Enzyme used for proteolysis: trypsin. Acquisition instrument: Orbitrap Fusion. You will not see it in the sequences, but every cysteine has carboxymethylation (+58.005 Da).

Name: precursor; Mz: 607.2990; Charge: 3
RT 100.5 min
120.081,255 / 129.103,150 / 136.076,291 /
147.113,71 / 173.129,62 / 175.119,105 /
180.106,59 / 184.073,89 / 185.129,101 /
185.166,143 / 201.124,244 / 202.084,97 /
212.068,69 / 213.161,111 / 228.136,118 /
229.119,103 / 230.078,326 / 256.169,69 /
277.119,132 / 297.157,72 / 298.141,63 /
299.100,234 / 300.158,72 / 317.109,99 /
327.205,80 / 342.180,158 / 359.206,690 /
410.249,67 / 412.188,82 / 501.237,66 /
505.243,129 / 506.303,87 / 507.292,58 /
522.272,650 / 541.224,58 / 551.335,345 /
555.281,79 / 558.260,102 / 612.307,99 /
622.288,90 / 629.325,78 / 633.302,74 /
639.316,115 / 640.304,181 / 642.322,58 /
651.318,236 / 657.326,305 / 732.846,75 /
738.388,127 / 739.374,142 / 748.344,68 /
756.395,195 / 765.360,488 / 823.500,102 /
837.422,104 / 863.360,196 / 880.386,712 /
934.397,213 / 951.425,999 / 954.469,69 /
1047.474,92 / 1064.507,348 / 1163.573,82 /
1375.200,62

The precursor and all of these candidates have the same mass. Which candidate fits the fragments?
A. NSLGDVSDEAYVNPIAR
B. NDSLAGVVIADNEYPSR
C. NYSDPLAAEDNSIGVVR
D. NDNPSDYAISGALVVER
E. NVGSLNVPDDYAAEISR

B; NDSLAGVVIADNEYPSR. How many b and y ions match? 2 for A, 16 for B, 1 for C, 2 for D and 1 for E.

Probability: 99%
Assignments: 175.119 -> y1 | 359.206 -> y3 | 180.106 -> y3++ | 522.272 -> y4 | 651.318 -> y5 | 765.360 -> y6 | 880.386 -> y7 | 951.425 -> y8 | 1064.507 -> y9 | 1163.573 -> y10 | 230.078 -> b2 | 317.109 -> b3 | 501.237 -> b5 | 558.260 -> b6 | 657.326 -> b7 | 756.395 -> b8 | 342.180 -> y3-NH3 | 505.243 -> y4-NH3 | 633.302 -> y5-H2O | 748.344 -> y6-NH3 | 863.360 -> y7-NH3 | 934.397 -> y8-NH3 | 1047.474 -> y9-NH3 | 212.068 -> b2-H2O | 299.100 -> b3-H2O | 412.188 -> b4-H2O | 541.224 -> b6-NH3 | 639.316 -> b7-H2O | 640.304 -> b7-NH3 | 738.388 -> b8-H2O | 739.374 -> b8-NH3 | 202.084 -> a2 | 173.129 -> SL-CO internal | 185.129 -> LA internal | 185.166 -> VI-CO internal | 201.124 -> SL internal | 213.161 -> VI internal | 228.136 -> AGV internal | 256.169 -> GVV internal | 300.158 -> IAD internal | 327.205 -> AGVV internal | 136.076 -> Y immonium